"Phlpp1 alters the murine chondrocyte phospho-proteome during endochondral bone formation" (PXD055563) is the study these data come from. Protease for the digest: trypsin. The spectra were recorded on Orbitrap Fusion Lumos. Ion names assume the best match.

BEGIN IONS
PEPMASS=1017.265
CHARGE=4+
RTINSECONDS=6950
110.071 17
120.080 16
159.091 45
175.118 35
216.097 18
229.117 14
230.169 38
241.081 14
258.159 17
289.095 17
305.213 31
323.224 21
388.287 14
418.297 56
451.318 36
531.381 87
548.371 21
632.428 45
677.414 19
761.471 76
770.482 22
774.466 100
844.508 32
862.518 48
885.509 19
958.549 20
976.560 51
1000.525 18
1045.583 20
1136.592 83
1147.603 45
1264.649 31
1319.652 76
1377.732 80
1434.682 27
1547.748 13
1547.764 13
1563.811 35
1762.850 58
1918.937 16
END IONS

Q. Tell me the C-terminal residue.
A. R (arginine).

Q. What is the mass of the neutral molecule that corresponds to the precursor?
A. 4065.031 Da = 4 × (m/z − 1.00728).

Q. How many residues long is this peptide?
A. The peptide has 29 residues.

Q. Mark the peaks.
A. y1 +R 175.118 | y3 +YK(+304.21) 770.482 | y4 +D 885.509 | y6 +FD 1147.603 | y8 +GD 1319.652 | y9 +D 1434.682 | y10 +I 1547.764 | y12 +SQ 1762.850 | y14 +GV 1918.937 | b1 +(+304.21)-L 418.297 | b2 +I 531.381 | b3 +T 632.428 | b4 +E 761.471 | b5 +T 862.518 | b6 +N 976.560 | b7 +C(+57.02) 1136.592 | b8 +Q 1264.649 | b9 +L 1377.732 | b10 +W 1563.811 | b5-18 844.508 | b6-18 958.549 | int TN 216.097 | int VE 229.117 | int C(+57.02)Q 289.095 | F immonium 120.080 | W immonium 159.091 | whole tag 305.213

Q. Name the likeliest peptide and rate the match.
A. (+304.21)-LITETNC(+57.02)QLWVVEEQGVSQIDGDFDDYK(+304.21)R
Confidence: 0.99

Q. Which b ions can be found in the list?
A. b1, b2, b3, b4, b5, b6, b7, b8, b9 and b10.